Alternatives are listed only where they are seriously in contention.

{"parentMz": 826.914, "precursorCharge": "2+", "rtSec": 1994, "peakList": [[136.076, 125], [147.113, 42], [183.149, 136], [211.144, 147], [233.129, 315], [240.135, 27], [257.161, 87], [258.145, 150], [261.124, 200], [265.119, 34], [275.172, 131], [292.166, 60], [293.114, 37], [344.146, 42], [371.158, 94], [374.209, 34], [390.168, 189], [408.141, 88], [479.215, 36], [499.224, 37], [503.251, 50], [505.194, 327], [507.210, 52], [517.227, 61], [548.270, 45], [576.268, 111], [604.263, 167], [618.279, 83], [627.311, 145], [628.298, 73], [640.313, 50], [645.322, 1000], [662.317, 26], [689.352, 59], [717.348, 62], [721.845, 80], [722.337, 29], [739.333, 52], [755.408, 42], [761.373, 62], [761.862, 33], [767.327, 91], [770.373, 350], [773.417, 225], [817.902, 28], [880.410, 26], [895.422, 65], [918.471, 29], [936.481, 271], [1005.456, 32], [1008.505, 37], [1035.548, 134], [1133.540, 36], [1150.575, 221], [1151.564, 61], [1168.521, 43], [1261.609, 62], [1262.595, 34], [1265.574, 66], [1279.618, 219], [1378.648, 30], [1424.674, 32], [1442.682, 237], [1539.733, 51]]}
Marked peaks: 147.113 (y1) | 275.172 (y2) | 548.270 (y5) | 645.322 (y6) | 773.417 (y7) | 936.481 (y8) | 1035.548 (y9) | 1150.575 (y10) | 1279.618 (y11) | 640.313 (y11++) | 1442.682 (y12) | 721.845 (y12++) | 1539.733 (y13) | 770.373 (y13++) | 211.144 (b2) | 374.209 (b3) | 503.251 (b4) | 618.279 (b5) | 717.348 (b6) | 880.410 (b7) | 1008.505 (b8) | 1378.648 (b12) | 257.161 (y2-H2O) | 258.145 (y2-NH3) | 627.311 (y6-H2O) | 628.298 (y6-NH3) | 755.408 (y7-H2O) | 918.471 (y8-H2O) | 1133.540 (y10-NH3) | 1261.609 (y11-H2O) | 1262.595 (y11-NH3) | 1424.674 (y12-H2O) | 761.373 (y13-H2O++) | 761.862 (y13-NH3++) | 183.149 (a2) | 689.352 (a6) | 817.902 (p-H2O++) | 233.129 (internal PY-CO) | 261.124 (internal PY) | 265.119 (internal YE-CO) | 292.166 (internal YK) | 293.114 (internal YE) | 344.146 (internal EN[Deamidated]V) | 371.158 (internal PGTD) | 390.168 (internal PYE) | 408.141 (internal YEN[Deamidated]) | 505.194 (internal PYEN[Deamidated]) | 507.210 (internal YEN[Deamidated]V) | 604.263 (internal PYEN[Deamidated]V) | 767.327 (internal PYEN[Deamidated]VY) | 136.076 (immonium Y)
Top candidate: IPYEN[Deamidated]VYKPGTDQK
Conf.: high
Competing matches: n/a
Modifications: deamidation on N5; Matched intensity: 91%; Cleavages seen: 11 of 13; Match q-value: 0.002; Measured neutral mass: 1651.813 Da; Order not fixed by the main ion series: G10-D12

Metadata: The sample: organism: Pseudodiploria clivosa; material: coral nubbin (tissue with skeleton). The digesting enzyme was trypsin. These spectra were measured on Orbitrap Fusion Lumos.